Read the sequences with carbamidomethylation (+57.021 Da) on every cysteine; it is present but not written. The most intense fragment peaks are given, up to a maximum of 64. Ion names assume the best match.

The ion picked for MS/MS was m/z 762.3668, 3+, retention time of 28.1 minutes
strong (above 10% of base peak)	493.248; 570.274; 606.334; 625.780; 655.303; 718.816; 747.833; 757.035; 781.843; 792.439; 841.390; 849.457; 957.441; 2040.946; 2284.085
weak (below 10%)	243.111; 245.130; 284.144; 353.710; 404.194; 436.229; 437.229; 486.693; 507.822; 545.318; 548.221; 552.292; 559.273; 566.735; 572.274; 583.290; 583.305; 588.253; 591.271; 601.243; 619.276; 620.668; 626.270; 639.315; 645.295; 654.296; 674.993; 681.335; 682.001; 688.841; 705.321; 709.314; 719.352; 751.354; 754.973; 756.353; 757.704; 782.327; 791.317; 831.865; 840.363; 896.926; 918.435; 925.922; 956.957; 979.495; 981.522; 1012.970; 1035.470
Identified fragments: {"b2": 245.130, "y4": 436.229, "y5": 493.248, "y6": 606.334, "b12++": 625.780, "y13++": 639.315, "b13-H2O++": 645.295, "b13++": 654.296, "b14++": 718.816, "y16-H2O++": 751.354, "precursor-H2O+++": 756.353, "b16-H2O++": 781.843, "b16-NH3++": 782.327, "y8": 792.439, "b17-NH3++": 831.865, "y9": 849.457, "b18++": 896.926, "y20++": 956.957, "y21": 2040.946}
Candidate sequences:
#1 MLQAANHQGGNQGEGSVLGGFGR, probability 90%
Error: +0.8 ppm | Matched intensity: 37% | Bonds covered: 10 of 22 | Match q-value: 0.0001 | Protein match: AIM24 family protein (CCNA_01172, A0A0H3C5S8) | Residues: 253-275 | Observed mass: 2284.079 Da | Residues whose order the peaks leave open: M1-L2, A4-G10, N11-Q12, S16-V17, G20-R23

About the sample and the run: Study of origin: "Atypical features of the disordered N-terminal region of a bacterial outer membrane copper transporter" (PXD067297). Sample organism: Caulobacter vibrioides NA1000. Recorded for this sample: strain: NA1000; medium: PYE. Proteolysis: trypsin. Acquired on timsTOF Pro.